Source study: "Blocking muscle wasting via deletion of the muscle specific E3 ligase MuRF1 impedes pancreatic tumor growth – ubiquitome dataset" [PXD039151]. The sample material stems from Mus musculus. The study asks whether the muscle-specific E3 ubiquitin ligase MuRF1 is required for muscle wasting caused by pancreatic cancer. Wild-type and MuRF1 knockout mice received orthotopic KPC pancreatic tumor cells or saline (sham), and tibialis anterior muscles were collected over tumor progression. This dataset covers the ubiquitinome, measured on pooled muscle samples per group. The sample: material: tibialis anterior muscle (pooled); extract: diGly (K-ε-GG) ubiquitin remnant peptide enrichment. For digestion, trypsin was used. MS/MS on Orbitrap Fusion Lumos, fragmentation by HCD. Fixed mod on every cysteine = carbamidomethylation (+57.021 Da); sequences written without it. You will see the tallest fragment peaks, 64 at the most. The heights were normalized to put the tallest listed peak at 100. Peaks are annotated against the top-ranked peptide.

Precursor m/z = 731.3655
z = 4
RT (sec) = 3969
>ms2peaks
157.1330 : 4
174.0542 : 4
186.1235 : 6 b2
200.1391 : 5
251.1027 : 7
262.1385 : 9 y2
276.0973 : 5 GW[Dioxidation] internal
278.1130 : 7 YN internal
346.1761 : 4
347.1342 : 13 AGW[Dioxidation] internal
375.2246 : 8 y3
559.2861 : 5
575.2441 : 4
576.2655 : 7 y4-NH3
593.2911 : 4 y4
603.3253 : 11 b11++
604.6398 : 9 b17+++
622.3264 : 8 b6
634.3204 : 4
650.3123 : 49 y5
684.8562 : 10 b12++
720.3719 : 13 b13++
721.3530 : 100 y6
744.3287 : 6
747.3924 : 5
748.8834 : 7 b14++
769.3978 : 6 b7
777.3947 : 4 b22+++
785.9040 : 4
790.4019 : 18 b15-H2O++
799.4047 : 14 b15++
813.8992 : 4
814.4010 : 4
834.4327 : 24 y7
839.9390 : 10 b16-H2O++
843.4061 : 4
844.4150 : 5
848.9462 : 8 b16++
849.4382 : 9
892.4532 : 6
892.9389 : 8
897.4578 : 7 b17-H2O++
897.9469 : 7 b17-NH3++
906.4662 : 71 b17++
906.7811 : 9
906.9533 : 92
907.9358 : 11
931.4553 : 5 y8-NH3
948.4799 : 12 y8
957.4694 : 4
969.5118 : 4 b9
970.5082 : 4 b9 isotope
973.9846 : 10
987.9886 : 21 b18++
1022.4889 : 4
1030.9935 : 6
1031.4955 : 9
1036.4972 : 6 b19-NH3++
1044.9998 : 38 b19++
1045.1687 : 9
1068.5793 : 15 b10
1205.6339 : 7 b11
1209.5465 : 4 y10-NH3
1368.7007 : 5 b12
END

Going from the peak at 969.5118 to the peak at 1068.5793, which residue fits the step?
A residue mass of 99.0684, that of valine (V), matches the observed gap of 99.0675.

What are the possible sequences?
GKVEAHFSLVHYAGTVDYNIAGW[Dioxidation]LDK
Est. probability: 0.90
Other possibilities: none

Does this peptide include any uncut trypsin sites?
Cleavage did not occur after K2; the total is 1.

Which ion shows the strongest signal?
The ion at m/z 721.3530 is y6, corresponding to the last 6 residues (AGWLDK), charge 1+.